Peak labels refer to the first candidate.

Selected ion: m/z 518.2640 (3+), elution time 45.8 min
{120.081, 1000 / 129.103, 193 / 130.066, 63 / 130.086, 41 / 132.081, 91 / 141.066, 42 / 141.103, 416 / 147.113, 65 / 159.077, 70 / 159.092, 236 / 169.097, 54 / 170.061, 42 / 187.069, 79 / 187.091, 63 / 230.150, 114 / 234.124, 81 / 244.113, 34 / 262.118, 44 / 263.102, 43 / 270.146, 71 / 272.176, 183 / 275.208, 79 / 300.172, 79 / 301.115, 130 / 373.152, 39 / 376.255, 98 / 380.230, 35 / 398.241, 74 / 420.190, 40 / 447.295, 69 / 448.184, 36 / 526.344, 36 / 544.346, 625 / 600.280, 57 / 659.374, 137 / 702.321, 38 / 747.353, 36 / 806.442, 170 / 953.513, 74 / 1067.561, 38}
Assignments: 147.113 is y1 +K | 275.208 is y2 +K | 376.255 is y3 +T | 447.295 is y4 +A | 544.346 is y5 +P | 659.374 is y6 +D | 806.442 is y7 +F | 953.513 is y8 +F | 1067.561 is y9 +N | 300.172 is b2 +LW | 600.280 is b5 +GEN | 747.353 is b6 +F | 129.103 is y1-18 | 130.086 is y1-17 | 272.176 is a2 | 141.103 is internal-PA-28 | 169.097 is internal-PA | 230.150 is internal-TK | 234.124 is internal-NF-28 | 262.118 is internal-NF | 263.102 is internal-FD | 270.146 is internal-PAT | 301.115 is internal-GEN | 373.152 is internal-WGE | 398.241 is internal-PATK | 448.184 is internal-GENF | 120.081 is immonium F | 159.092 is immonium W
Potential peptides:
1. LWGENFFDPATKK (almost certain)
Modifications: none
Elemental formula: C74H105N17O20
Calculated mass: 1551.7722 Da
Mass error: -1.3 ppm
Share of listed intensity explained: 87%
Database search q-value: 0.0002
Order not shown by the fragments: L1-W2, G3-E4

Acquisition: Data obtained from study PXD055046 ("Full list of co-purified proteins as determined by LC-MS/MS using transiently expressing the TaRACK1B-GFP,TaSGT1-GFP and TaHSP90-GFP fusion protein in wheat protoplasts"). organism=Triticum aestivum. Conditions of this sample: material: protoplasts; genotype: transient expression of TaSGT1-GFP; treatment: bait TaSGT1-GFP; time: 16 h after transfection; extract: immunoprecipitation eluate. Proteolysis: trypsin. Peptide fragmentation: HCD.